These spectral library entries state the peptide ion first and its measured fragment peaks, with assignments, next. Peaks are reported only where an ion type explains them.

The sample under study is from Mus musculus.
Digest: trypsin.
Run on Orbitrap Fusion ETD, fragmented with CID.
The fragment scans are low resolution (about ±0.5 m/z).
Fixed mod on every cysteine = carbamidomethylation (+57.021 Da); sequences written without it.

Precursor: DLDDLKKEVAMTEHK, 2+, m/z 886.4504
-----
877.4 <100> <prec-18^2>
813.5 <81> <b14^2>
1072.6 <59> <y9>
715.0 <44> <y12^2>
1488.7 <36> <b13>
944.4 <30> <y8>
657.5 <29> <y11^2>
1056.6 <27> <b9>
815.6 <21> <y7>
772.6 <20> <y13^2>
716.4 <20> <y6>
1258.6 <19> <b11>
-----
Posterior probability: 0.99